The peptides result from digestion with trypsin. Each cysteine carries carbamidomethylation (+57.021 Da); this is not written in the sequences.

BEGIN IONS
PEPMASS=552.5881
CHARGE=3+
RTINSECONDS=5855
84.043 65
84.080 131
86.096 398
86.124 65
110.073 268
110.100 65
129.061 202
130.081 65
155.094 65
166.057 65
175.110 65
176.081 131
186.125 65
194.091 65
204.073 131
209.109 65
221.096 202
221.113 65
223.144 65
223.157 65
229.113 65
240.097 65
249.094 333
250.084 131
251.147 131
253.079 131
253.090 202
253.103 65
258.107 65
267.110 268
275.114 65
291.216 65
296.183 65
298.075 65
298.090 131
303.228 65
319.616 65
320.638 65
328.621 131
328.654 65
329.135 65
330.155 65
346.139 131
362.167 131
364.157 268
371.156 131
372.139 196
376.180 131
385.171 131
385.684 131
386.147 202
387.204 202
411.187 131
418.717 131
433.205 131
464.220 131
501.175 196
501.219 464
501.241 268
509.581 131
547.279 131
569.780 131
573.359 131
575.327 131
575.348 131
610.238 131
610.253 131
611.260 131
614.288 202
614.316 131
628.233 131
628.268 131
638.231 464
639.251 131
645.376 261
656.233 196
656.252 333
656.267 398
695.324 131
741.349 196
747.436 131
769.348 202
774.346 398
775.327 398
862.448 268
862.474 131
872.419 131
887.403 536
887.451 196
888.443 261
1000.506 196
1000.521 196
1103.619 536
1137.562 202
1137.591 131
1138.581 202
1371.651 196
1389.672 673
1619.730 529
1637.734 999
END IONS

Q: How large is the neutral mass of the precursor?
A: Mass (neutral) 1654.742 Da, computed as (m/z − 1.00728) × 3.

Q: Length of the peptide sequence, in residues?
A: The peptide is 13 residues long.

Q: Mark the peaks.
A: 364.157 (y3 +CGK), 501.219 (y4 +H), 614.316 (y5 +L), 774.346 (y6 +C), 887.403 (y7 +I), 1000.506 (y8 +I), 1137.562 (y9 +H), 1389.672 (y11 +HD), 695.324 (y11^2), 509.581 (y12^3 +H), 267.110 (b2 +EH), 656.252 (b5 +HDH), 328.621 (b5^2), 769.348 (b6 +I), 385.171 (b6^2), 186.125 (y2-18), 1371.651 (y11-18), 249.094 (b2-18), 386.147 (b3-18), 501.175 (b4-18), 638.231 (b5-18), 319.616 (b5-18^2), 376.180 (a3), 741.349 (a6), 387.204 (internal IIC), 84.043 (immonium E-18), 84.080 (immonium K-17), 86.096 (immonium L/I), 110.073 (immonium H), 1138.581 (y9 M+1)

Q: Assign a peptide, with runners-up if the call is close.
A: EHHDHIICLHCGK (99%)